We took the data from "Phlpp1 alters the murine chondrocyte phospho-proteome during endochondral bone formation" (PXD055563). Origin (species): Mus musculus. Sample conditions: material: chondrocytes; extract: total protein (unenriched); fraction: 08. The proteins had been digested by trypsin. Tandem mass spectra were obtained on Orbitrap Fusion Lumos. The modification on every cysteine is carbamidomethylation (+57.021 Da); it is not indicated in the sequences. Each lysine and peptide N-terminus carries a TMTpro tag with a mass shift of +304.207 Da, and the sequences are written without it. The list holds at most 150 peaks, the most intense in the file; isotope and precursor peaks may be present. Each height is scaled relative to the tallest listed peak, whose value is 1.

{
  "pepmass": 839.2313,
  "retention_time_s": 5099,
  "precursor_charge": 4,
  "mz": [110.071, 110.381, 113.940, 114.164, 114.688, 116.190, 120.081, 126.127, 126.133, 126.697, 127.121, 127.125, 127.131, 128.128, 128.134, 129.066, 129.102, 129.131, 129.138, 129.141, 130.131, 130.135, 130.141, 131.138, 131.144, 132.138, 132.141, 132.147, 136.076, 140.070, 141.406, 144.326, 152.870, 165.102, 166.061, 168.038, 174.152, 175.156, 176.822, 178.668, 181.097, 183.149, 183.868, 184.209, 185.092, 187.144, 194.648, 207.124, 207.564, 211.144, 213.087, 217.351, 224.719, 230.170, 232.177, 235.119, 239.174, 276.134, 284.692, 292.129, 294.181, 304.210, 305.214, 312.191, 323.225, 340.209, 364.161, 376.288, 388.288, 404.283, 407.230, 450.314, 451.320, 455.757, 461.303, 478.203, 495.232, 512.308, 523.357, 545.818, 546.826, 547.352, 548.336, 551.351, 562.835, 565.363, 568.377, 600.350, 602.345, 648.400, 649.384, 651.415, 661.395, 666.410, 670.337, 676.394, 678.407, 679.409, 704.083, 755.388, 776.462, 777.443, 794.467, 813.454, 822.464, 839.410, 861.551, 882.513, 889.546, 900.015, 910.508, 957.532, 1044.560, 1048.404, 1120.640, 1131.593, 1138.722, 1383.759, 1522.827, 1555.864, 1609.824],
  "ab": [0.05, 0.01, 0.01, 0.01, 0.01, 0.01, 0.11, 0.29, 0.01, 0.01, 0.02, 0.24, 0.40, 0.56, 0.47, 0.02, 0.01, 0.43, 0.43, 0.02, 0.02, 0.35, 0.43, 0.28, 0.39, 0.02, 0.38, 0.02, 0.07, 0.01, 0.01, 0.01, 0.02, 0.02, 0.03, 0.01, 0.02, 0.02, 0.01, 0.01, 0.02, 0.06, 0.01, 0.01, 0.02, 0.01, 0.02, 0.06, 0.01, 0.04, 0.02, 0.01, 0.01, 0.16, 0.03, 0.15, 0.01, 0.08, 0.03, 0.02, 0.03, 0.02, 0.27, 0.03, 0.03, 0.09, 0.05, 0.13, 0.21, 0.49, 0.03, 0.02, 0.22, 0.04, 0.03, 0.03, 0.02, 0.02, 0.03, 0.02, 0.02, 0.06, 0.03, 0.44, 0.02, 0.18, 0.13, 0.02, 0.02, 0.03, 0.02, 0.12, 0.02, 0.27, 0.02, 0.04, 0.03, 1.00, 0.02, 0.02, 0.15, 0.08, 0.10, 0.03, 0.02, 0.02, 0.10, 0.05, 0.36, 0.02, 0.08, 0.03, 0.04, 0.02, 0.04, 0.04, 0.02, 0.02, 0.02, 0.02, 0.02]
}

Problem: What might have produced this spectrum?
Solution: VFQPLPHENKPLTLSSYQTNK (prob. 0.99)

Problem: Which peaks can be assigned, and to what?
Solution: [(110.071, "immonium H"), (120.081, "immonium F"), (126.127, "reporter ion"), (126.133, "reporter ion"), (127.121, "reporter ion"), (127.125, "reporter ion"), (127.131, "reporter ion"), (128.128, "reporter ion"), (128.134, "reporter ion"), (129.131, "reporter ion"), (129.138, "reporter ion"), (129.141, "reporter ion"), (130.131, "reporter ion"), (130.135, "reporter ion"), (130.141, "reporter ion"), (131.138, "reporter ion"), (131.144, "reporter ion"), (132.138, "reporter ion"), (132.141, "reporter ion"), (132.147, "reporter ion"), (136.076, "immonium Y"), (183.149, "internal PL-CO"), (207.124, "internal PH-CO"), (211.144, "internal PL"), (235.119, "internal PH"), (276.134, "internal FQ"), (292.129, "internal YQ"), (294.181, "internal PLT-H2O"), (305.214, "cleaved tag"), (312.191, "internal PLT"), (364.161, "internal PHE"), (376.288, "a1"), (404.283, "b1"), (451.320, "y1"), (478.203, "internal PHEN"), (512.308, "internal PLTLS"), (523.357, "a2"), (547.352, "y2-H2O"), (548.336, "y2-NH3"), (551.351, "b2"), (565.363, "y2"), (600.350, "b10 3+"), (648.400, "y3-H2O"), (649.384, "y3-NH3"), (651.415, "a3"), (661.395, "b3-H2O"), (666.410, "y3"), (676.394, "internal ENK"), (679.409, "b3"), (704.083, "b13 3+"), (776.462, "b4"), (777.443, "y4-NH3"), (794.467, "y4"), (813.454, "internal HENK"), (822.464, "y16 3+"), (861.551, "a5"), (889.546, "b5"), (910.508, "internal PHENK"), (957.532, "y5"), (1044.560, "y6"), (1131.593, "y7"), (1555.864, "y11")]

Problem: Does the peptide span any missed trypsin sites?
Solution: No site was missed.

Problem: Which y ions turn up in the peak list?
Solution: y1, y2, y3, y4, y5, y6, y7, y11 and y16.

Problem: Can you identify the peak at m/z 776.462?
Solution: The ion b4 gives the peak at m/z 776.462; it corresponds to the first 4 residues (VFQP), charge 1+.